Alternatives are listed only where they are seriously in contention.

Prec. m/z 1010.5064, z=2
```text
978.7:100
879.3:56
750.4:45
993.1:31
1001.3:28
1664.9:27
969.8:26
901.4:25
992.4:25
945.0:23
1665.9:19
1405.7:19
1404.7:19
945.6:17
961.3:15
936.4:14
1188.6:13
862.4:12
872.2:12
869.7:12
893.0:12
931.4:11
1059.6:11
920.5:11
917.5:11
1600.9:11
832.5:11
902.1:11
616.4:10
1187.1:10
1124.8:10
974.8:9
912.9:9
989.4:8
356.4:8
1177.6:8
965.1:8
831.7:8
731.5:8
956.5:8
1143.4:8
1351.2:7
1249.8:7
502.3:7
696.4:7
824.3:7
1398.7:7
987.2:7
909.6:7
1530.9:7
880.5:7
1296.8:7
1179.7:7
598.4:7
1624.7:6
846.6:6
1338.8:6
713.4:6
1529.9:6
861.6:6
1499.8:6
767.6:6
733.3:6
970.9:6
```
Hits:
1. M(ox)LTENQIDKVTDFIHSL - very strong, 99%
Formula: C88H142N22O30S; Calculated mass: 2018.9983 Da; Precursor error: -0.0 ppm; Explained intensity: 33%; Backbone bonds with an ion: 11 of 16; Observed mass: 2018.998 Da; Residues whose order the peaks leave open: M1-E4, N5-Q6, F13-I14
Peak labels:
y3	356.4
y5-H2O	598.4
y5	616.4
y6-H2O	713.4
y6	731.5
b6	733.3
y7	832.5
b7	846.6
b15^2+	901.4
y8	931.4
b16^2+	945.0
b8	961.3
precursor-H2O^2+	1001.3
y9	1059.6
b10	1188.6
y12-NH3	1398.7
b12	1404.7
b12 13C	1405.7
y13	1529.9
y13 13C	1530.9
b14	1664.9
b14 13C	1665.9

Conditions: Species in the dataset: Bathymodiolus thermophilus and Bathymodiolus azoricus. Recorded for this sample: material: gill tissue. Enzymatic digestion was performed using trypsin. Fragment tolerance: 0.5 m/z.